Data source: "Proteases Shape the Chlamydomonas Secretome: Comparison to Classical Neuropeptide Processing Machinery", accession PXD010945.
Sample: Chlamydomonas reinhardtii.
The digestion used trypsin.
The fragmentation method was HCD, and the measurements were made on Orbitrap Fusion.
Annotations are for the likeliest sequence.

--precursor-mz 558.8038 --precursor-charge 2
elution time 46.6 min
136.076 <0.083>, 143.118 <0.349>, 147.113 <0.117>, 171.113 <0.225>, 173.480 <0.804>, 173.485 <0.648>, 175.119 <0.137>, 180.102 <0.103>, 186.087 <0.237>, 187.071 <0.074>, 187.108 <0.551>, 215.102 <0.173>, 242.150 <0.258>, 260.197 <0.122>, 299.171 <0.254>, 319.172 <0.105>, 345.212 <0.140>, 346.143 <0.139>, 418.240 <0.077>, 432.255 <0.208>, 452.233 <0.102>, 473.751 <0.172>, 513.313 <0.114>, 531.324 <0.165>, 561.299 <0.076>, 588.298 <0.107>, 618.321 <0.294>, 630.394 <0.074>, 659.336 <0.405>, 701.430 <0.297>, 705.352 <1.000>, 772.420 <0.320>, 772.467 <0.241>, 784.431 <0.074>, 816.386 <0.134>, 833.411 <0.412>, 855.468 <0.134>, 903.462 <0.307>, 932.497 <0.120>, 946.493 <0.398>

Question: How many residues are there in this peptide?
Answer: Residues: 11.

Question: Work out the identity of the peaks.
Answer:
| m/z | ion |
|---|---|
| 143.118 | a2 |
| 171.113 | b2 |
| 175.119 | y1 |
| 319.172 | y3 |
| 432.255 | y4 |
| 473.751 | y9++ |
| 561.299 | y5 |
| 618.321 | y6 |
| 705.352 | y7 |
| 816.386 | y8-NH3 |
| 833.411 | y8 |
| 946.493 | y9 |

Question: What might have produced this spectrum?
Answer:
1. AVLQSGELSGR (prob. 0.99)
Another precursor seems to contribute: DVMLADQPTK, charge 2, m/z 559.28; its peaks: y1 147.113, b2 215.102, y3 345.212, b3 346.143, y5 588.298, y6 659.336, y7 772.420, y8 903.462